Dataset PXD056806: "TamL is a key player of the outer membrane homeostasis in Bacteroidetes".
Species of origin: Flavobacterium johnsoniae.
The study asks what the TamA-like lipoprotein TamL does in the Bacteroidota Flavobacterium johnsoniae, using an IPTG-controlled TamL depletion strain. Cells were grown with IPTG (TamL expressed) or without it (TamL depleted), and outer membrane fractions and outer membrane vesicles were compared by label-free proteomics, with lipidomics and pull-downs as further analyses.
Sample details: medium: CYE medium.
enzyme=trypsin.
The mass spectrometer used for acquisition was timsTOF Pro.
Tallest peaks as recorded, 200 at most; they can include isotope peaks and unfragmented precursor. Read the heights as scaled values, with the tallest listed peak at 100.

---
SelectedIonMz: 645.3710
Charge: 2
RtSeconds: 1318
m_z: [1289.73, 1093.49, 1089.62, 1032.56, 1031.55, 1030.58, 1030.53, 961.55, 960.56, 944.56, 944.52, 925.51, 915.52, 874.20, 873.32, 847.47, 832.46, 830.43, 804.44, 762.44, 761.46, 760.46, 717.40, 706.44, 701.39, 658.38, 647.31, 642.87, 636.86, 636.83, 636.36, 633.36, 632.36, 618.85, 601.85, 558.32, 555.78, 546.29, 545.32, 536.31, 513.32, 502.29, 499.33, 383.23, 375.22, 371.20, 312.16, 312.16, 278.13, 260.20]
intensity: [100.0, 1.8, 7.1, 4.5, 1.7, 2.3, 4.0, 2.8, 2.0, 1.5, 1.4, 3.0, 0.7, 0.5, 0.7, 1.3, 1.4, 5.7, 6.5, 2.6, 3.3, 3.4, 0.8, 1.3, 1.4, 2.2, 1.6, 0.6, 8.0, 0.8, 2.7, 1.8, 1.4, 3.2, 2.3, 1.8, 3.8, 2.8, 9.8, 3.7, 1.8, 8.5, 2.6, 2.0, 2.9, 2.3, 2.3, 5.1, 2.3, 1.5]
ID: SLESLKEKDLK
Est. probability: 99%
PTMs: none | Molecular formula: C56H100N14O20 | Calculated monoisotopic mass: 1288.7238 Da | Explained intensity: 67% | Cleavages seen: 7 of 10 | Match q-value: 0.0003 | Measured neutral mass: 1288.727 Da | Order not fixed by the main ion series: S4-L5, E7-K8, L10-K11
Labelled peaks:
1289.73	p
545.32	y9^2+
636.86	p-17^2+
1089.62	y9
312.16	b3-18
1030.53	b9
536.31	y9-18^2+
760.46	y6
761.46	y6 isotope
375.22	y3
636.36	p-18^2+
601.85	y10^2+
658.38	b6
960.56	y8
260.20	y2
632.36	y5
915.52	b8